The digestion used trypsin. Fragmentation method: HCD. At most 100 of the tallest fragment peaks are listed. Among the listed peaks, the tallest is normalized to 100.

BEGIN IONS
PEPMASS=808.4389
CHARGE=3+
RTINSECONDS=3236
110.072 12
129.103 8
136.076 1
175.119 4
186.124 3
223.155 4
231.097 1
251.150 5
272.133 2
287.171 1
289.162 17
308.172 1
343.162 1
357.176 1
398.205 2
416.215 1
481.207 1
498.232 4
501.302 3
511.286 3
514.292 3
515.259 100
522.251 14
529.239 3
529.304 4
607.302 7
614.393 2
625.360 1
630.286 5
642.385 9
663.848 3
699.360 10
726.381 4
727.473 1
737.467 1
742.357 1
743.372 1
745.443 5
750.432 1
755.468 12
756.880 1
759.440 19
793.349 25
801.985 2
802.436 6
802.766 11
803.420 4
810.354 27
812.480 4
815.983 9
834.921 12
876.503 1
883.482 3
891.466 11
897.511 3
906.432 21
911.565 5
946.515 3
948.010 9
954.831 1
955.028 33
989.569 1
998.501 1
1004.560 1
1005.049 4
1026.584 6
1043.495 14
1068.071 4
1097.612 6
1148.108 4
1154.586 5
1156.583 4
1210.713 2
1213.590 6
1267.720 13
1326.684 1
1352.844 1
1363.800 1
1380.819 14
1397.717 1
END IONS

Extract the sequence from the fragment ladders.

Precursor: m/z 808.4389; charge: 3+; neutral mass: 2422.295 Da.

With water plus a proton (19.018) as the starting point, the y ladder from the C-terminus reads:
y1 175.119: +156.101 = R
y2 289.162: +114.043 = N
y4 515.259: +226.097 = maybe E + P; order not shown
y5 630.286: +115.027 = D
y6 793.349: +163.063 = Y
y7 906.432: +113.083 = L/I
y8 1043.495: +137.063 = H
y9 1156.583: +113.088 = L/I
y10 1213.590: +57.007 = G
y11 1326.684: +113.094 = L/I
y12 1397.717: +71.033 = A
Gap from the last y ion to MH+: 1025.59 = a gap of unknown composition

b series, read from the N-terminus, starting from a proton (1.007):
b2 186.124: +185.117 = maybe G + K; order not shown
b3 287.171: +101.047 = T
b4 416.215: +129.044 = E
b5 529.304: +113.089 = L/I
b6 642.385: +113.081 = L/I
b7 755.468: +113.083 = L/I
b8 812.480: +57.012 = G
b9 911.565: +99.085 = V
b10 1026.584: +115.019 = D
b11 1097.612: +71.028 = A
b12 1210.713: +113.101 = L/I
b13 1267.720: +57.007 = G
b14 1380.819: +113.099 = L/I

These steps get as far as {185.117}TELLLGVDALGLHLYD{226.097}NR, leaving the gaps open. I and L are not distinguished.

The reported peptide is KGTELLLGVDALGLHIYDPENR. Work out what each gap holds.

185.117 = KG (calculated 185.116)
226.097 = PE (calculated 226.095)
Its calculated mass is 2422.286 Da, and the precursor gives 2422.295.

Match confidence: 99%
Peak annotations: 175.12 is y1 +R, 289.16 is y2 +N, 515.26 is y4 +PE, 630.29 is y5 +D, 793.35 is y6 +Y, 906.43 is y7 +I, 1043.50 is y8 +H, 522.25 is y8^2, 1156.58 is y9 +L, 1213.59 is y10 +G, 607.30 is y10^2, 1326.68 is y11 +L, 663.85 is y11^2, 1397.72 is y12 +A, 699.36 is y12^2, 756.88 is y13^2 +D, 834.92 is y15^2 +GV, 891.47 is y16^2 +L, 948.01 is y17^2 +L, 1004.56 is y18^2 +L, 1148.11 is y21^2 +GTE, 186.12 is b2 +KG, 287.17 is b3 +T, 416.22 is b4 +E, 529.30 is b5 +L, 642.39 is b6 +L, 755.47 is b7 +L, 812.48 is b8 +G, 911.57 is b9 +V, 1026.58 is b10 +D, 1097.61 is b11 +A, 1210.71 is b12 +L, 1267.72 is b13 +G, 1380.82 is b14 +L, 759.44 is b15^2 +H, 815.98 is b16^2 +I, 897.51 is b17^2 +Y, 955.03 is b18^2 +D, 1068.07 is b20^2 +PE, 272.13 is y2-NH3, 498.23 is y4-NH3, 398.21 is b4-H2O, 511.29 is b5-H2O, 625.36 is b6-NH3, 737.47 is b7-H2O, 1363.80 is b14-NH3, 750.43 is b15-H2O^2, 946.52 is b18-NH3^2, 501.30 is a5, 614.39 is a6, 727.47 is a7, 802.44 is p-H2O^3, 802.77 is p-NH3^3, 223.16 is int LH-CO, 231.10 is int TE, 251.15 is int LH, 308.17 is int GLH, 343.16 is int GVDA, 357.18 is int DALG, 529.24 is int HIYD, 110.07 is immonium H, 136.08 is immonium Y